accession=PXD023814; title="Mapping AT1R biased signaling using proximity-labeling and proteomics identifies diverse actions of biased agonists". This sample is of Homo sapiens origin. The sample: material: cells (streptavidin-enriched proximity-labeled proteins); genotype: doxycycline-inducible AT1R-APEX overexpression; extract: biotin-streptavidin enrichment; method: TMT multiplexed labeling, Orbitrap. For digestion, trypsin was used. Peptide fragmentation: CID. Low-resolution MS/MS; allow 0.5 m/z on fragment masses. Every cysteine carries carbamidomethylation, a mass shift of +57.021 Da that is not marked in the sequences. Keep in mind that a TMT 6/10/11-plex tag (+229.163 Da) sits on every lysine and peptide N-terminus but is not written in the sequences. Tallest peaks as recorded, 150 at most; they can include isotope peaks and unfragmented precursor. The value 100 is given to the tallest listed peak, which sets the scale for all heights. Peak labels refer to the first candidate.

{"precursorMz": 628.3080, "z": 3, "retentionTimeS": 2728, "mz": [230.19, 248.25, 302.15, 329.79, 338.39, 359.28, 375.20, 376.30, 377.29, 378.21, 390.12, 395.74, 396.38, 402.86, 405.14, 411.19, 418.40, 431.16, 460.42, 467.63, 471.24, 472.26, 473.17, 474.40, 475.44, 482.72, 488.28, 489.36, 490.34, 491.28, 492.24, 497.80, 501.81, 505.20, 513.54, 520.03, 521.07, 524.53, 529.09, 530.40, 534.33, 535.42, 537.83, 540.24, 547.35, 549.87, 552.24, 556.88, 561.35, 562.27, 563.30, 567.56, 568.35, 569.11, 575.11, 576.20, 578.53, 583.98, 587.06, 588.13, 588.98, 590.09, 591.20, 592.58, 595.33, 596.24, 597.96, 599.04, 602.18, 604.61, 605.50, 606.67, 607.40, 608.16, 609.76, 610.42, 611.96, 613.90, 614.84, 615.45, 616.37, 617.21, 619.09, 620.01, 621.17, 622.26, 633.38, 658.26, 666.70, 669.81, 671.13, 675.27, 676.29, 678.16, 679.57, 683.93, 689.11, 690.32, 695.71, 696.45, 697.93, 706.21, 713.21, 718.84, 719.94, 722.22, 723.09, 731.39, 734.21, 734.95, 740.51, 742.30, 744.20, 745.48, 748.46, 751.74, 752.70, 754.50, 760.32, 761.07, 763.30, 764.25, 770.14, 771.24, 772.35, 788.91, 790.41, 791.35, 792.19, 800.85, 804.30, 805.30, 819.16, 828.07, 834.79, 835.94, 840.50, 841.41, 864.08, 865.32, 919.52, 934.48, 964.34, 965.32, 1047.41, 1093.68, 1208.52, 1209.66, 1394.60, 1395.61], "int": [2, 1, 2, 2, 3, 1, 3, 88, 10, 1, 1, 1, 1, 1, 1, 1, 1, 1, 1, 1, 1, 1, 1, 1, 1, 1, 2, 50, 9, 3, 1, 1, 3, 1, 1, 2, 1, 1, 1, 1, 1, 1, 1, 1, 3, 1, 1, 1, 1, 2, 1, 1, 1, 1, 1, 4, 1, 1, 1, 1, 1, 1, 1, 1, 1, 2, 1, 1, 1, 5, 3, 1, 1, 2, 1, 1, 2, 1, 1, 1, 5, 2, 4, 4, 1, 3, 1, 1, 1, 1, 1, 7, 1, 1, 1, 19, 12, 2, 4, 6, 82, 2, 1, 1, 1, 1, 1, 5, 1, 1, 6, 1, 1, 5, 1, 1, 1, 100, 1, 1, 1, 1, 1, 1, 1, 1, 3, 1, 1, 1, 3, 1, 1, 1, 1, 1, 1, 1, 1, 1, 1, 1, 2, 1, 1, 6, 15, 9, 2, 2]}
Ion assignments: y1 at 376.30 | y2 at 489.36 | y3 at 675.27 | y3^2 at 338.39 | y4 at 790.41 | b3 at 576.20 | b5 at 804.30 | b6 at 964.34 | b7^2 at 547.35 | b8 at 1208.52 | b8^2 at 604.61 | b9 at 1394.60 | b9^2 at 697.93 | b10^2 at 754.50 | b10-H2O^2 at 745.48 | b4 or b9-H2O^2 at 689.11 | y1+i at 377.29 | y2+i at 490.34 | y3+i at 676.29 | y4+i at 791.35 | b5+i at 805.30 | b6+i at 965.32 | b8+i at 1209.66 | b9+i at 1395.61
Peptide candidates: {"CGEIDCEDWIK": 0.99}
PTMs: only the fixed ones
Formula: C75[13C]8H129N17[15N]2O26S2
Intensity explained: 70%
Cleavages seen: 7 of 10
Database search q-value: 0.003
Source protein: Bifunctional glutamate/proline--tRNA ligase (EPRS1, P07814)
Location: 1448-1458
Taxon: Homo sapiens
Precursor neutral mass: 1881.902 Da
Peptide ends: one end was not made by the enzyme
Order taken from the database: C1-E3, I4-D5